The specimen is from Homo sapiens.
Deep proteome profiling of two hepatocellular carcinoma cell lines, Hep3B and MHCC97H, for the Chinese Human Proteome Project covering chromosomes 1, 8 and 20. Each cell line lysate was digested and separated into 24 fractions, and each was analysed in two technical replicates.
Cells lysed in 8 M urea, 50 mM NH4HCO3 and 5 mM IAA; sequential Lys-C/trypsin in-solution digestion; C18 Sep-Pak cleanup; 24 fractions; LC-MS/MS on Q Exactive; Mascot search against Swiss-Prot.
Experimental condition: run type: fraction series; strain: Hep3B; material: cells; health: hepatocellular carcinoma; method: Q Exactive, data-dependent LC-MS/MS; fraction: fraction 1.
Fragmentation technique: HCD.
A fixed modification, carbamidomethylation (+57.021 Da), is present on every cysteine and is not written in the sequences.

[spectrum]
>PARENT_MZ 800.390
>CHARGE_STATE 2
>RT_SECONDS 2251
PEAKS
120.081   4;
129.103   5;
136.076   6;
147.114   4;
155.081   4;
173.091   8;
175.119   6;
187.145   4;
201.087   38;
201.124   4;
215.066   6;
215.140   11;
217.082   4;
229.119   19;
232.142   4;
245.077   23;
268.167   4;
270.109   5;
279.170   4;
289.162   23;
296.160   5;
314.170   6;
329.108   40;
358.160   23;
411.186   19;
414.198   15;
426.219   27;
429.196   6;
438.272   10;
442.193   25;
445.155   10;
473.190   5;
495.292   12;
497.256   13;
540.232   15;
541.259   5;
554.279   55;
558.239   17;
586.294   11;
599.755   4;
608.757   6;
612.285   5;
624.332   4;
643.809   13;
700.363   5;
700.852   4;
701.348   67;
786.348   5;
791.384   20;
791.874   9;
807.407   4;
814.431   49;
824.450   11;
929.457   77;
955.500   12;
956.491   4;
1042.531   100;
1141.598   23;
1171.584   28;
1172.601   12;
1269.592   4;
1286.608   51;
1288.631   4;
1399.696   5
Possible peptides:
#1 EAIDELDLFGAHGGR, near certain, 99%
Molecular formula: C69H106N20O24
From protein: Phosphorylase b kinase regulatory subunit alpha, liver isoform (PHKA2, P46019)
Location: 210-224
Neutral mass: 1598.765 Da
Order not shown by the fragments: E1-A2
Assigned peaks: 120.081 immonium F; 173.091 a2; 175.119 y1; 201.087 b2; 201.124 internal ID-CO; 217.082 internal DE-CO; 229.119 internal ID; 232.142 y2; 245.077 internal DE; 289.162 y3; 296.160 b3-H2O; 314.170 b3; 358.160 internal IDE; 411.186 b4-H2O; 426.219 y4; 429.196 b4; 473.190 internal DELD; 497.256 y5; 540.232 b5-H2O; 554.279 y6; 558.239 b5; 586.294 y11 2+; 643.809 y12 2+; 701.348 y7; 786.348 b7; 791.384 precursor-H2O 2+; 791.874 precursor-NH3 2+; 814.431 y8; 929.457 y9; 1042.531 y10; 1171.584 y11; 1269.592 y12-NH3; 1286.608 y12; 1399.696 y13